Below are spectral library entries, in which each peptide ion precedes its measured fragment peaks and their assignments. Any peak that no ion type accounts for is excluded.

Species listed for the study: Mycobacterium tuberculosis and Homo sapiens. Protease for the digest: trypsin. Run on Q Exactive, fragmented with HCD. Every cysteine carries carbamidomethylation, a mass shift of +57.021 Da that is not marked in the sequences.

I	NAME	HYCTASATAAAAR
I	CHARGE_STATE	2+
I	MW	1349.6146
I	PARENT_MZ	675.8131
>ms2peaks
110.071 = 100.0 imm H
112.087 = 3.6 imm R-17
133.042 = 2.0 imm C(cam)
136.075 = 13.1 imm Y
158.091 = 4.0 y1-17
175.118 = 17.1 y1
229.130 = 1.3 y2-17
262.086 = 1.4 int. CT
273.134 = 72.9 a2
300.167 = 1.4 y3-17
301.128 = 55.7 b2
317.192 = 1.3 y3
324.100 = 3.4 int. YC
331.158 = 2.4 int. TASA
388.228 = 2.4 y4
443.148 = 3.9 b3-18
459.264 = 2.9 y5
461.158 = 2.7 b3
560.316 = 5.9 y6
631.354 = 6.5 y7
666.808 = 4.6 p-18(2+)
718.381 = 15.0 y8
789.418 = 17.5 y9
872.452 = 1.3 y10-18
890.465 = 27.4 y10
1032.478 = 3.5 y11-18
1050.496 = 70.8 y11
1213.562 = 34.4 y12
END
Conf.: 99%